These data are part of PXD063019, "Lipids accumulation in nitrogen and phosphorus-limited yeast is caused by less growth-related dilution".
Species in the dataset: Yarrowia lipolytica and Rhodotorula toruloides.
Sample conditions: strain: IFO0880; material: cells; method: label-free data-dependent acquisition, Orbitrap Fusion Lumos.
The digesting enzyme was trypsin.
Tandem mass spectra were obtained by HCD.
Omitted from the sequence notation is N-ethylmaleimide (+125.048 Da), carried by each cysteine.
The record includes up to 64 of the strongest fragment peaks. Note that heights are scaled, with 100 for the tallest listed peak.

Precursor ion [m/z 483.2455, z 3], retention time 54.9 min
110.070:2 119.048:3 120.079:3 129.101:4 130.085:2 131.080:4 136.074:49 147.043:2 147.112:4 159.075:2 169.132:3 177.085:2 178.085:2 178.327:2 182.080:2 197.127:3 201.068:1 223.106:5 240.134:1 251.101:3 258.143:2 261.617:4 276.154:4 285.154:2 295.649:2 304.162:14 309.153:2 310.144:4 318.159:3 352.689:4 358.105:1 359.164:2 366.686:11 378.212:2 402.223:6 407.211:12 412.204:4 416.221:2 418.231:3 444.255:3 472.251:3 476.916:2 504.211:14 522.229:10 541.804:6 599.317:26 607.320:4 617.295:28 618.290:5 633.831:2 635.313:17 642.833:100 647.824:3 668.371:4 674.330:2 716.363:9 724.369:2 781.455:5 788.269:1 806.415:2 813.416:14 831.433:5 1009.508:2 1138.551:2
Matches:
#1 YSDRIPVICEK (99%)
Modified residues: only the fixed ones
Calculated mass: 1446.7177 Da
Matched intensity: 80%
Explained peaks:
110.070:2[?] 119.048:3[?] 120.079:3[?] 129.101:4[y1-H2O+] 130.085:2[y1-NH3+] 131.080:4[?] 136.074:49[immonium Y] 147.043:2[?] 147.112:4[y1+] 159.075:2[?] 169.132:3[int(PV-CO)] 177.085:2[?] 178.085:2[?] 178.327:2[?] 182.080:2[?] 197.127:3[int(PV)] 201.068:1[?] 223.106:5[a2+] 240.134:1[?] 251.101:3[b2+] 258.143:2[y2-H2O+] 261.617:4[b4++] 276.154:4[y2+] 285.154:2[?] 295.649:2[?] 304.162:14[?] 309.153:2[y4++] 310.144:4[?] 318.159:3[b5++] 352.689:4[?] 358.105:1[int(CE)] 359.164:2[int(SDR)] 366.686:11[b6++] 378.212:2[?] 402.223:6[?] 407.211:12[y6++] 412.204:4[?] 416.221:2[b7++] 418.231:3[?] 444.255:3[?] 472.251:3[int(SDRI)] 476.916:2[?] 504.211:14[y3+] 522.229:10[b4+] 541.804:6[y8++] 599.317:26[y9++] 607.320:4[a5+] 617.295:28[y4+] 618.290:5[b5-NH3+] 633.831:2[y10-H2O++] 635.313:17[b5+] 642.833:100[y10++] 647.824:3[?] 668.371:4[?] 674.330:2[?] 716.363:9[y5+] 724.369:2[precursor++] 781.455:5[?] 788.269:1[?] 806.415:2[?] 813.416:14[y6+] 831.433:5[b7+] 1009.508:2[?] 1138.551:2[?]